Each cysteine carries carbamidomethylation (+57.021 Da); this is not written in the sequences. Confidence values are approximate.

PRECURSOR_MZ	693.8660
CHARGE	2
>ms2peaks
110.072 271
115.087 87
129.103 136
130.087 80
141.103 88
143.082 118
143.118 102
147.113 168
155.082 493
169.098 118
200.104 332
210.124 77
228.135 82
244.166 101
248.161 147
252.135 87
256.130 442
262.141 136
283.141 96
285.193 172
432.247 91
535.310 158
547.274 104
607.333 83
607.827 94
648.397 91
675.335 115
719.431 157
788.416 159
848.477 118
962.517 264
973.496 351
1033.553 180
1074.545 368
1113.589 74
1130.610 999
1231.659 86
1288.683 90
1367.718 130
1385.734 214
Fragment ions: y1 +K at 147.113; y2 +D at 262.141; y4 +AV at 432.247; y5 +D at 547.274; y6 +Q at 675.335; y7 +L at 788.416; y9 +GQ at 973.496; y10 +T at 1074.545; b2 +AA at 143.082; b3 +G at 200.104; y1-H2O at 129.103; y1-NH3 at 130.087; a2 at 115.087
Candidates: {"AAGLTGQLQDAVDK": "very strong, 99%"}
Mods: none; Molecular formula: C58H99N17O22; Theoretical neutral mass: 1385.7151 Da; Error: +1.7 ppm; Matched intensity: 31%; Cleavages seen: 10 of 13; Taxon: Streptomyces rimosus; Order taken from the database: G6-Q7, A11-V12

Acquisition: The sample analysed here came from Streptomyces rimosus subsp. rimosus. Sample details: material: cells. The peptides result from digestion with trypsin. Data were collected on Q Exactive HF. Fragment m/z values are singly charged equivalents where a charge could be assigned, and as recorded otherwise.